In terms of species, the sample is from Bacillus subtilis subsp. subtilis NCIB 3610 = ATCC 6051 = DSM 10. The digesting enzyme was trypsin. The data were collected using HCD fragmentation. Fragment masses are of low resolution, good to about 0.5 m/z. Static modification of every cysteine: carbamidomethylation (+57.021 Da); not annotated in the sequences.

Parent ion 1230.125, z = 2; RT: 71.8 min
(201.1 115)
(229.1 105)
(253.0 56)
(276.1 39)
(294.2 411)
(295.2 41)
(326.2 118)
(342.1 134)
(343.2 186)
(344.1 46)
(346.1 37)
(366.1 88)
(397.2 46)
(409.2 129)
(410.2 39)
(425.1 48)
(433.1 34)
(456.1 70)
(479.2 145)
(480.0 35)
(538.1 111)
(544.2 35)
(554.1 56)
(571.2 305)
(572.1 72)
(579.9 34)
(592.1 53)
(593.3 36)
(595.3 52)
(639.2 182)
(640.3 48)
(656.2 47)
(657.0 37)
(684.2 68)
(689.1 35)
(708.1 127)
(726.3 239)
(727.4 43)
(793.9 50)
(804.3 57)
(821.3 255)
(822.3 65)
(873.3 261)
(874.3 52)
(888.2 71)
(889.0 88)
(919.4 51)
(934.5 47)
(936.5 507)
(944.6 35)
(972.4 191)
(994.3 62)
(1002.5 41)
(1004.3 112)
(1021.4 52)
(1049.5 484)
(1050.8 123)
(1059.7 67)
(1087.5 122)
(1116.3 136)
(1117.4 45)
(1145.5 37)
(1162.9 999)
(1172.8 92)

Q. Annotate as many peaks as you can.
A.
- y2, 294.2
- y3, 409.2
- y4, 538.1
- y5, 639.2
- y6, 726.3
- y7, 873.3
- y8, 972.4
- y9, 1087.5
- y17++, 1002.5
- y18++, 1059.7
- y19++, 1116.3
- y20++, 1172.8
- b2, 229.1
- b3, 342.1
- b4, 456.1
- b5, 571.2
- b6, 684.2
- b7, 821.3
- b8, 936.5
- b9, 1049.5
- y2-H2O, 276.1
- b5-NH3, 554.1
- b7-NH3, 804.3
- b8-NH3, 919.4
- b10-NH3, 1145.5
- a2, 201.1
- a6, 656.2
- y3 isotope, 410.2
- b5 isotope, 572.1
- y5 isotope, 640.3
- y6 isotope, 727.4
- b7 isotope, 822.3
- y7 isotope, 874.3

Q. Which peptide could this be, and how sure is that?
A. DILNDIHDILPLDVFSTEDFK
Probability: 99%